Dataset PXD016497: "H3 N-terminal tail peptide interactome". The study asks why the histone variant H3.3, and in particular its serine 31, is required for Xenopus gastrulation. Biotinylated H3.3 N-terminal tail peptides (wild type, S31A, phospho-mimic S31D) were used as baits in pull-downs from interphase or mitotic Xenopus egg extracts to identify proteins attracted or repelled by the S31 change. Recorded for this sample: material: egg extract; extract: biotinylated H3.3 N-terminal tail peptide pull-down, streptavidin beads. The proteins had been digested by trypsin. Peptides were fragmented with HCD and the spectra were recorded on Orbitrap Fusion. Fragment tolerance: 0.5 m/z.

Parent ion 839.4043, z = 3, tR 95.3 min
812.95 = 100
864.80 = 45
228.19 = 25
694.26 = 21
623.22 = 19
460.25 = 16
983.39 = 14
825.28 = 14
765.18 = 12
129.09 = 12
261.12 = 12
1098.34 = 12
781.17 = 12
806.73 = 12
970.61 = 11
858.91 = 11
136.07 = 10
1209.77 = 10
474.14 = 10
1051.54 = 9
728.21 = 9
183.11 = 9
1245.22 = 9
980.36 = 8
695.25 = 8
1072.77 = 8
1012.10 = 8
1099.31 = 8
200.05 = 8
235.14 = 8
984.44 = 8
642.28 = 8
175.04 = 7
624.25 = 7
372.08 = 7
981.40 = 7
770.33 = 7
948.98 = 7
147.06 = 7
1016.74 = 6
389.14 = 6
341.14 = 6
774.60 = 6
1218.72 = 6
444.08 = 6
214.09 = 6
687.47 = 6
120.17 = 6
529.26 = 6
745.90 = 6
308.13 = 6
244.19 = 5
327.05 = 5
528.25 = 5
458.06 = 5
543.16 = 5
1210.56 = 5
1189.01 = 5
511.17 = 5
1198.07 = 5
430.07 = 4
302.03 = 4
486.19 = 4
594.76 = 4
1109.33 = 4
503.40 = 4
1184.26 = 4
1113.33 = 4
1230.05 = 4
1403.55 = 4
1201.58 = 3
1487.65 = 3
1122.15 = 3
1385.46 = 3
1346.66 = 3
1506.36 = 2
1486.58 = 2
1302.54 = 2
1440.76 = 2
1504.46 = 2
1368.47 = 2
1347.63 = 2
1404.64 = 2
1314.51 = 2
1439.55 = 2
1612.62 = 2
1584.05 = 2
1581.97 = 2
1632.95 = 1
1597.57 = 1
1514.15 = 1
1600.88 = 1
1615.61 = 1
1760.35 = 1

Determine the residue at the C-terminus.
Residue: lysine (K).

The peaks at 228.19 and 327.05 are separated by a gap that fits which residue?
The interval measures 98.86 and matches valine (V), residue mass 99.07.

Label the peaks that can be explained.
y1 at 147.06; y2 at 261.12; y3 at 389.14; y4 at 460.25; y5 at 623.22; y6 at 694.26; y7 at 825.28; y9 at 983.39; y10 at 1098.34; y12 at 1346.66; y13 at 1403.55; y14 at 1504.46; b2 at 228.19; b3 at 327.05; b5 at 529.26; b6 at 642.28; b7 at 770.33; y1-H2O at 129.09; y3-NH3 at 372.08; y14-H2O at 1486.58; y16-H2O^2 at 864.80; b5-H2O at 511.17; a2 at 200.05; imm Y at 136.07; y6 M+1 at 695.25; y10 M+1 at 1099.31; y12 M+1 at 1347.63; y13 M+1 at 1404.64

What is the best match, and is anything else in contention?
LNVSDLQLETGTFDGTMAYAQNK (confident)

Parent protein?
Dehydrogenase/reductase (SDR family) member 12 L homeolog (dhrs12.L, Q66J66), residues 183 to 205; it is shared, with other genes numbering 1.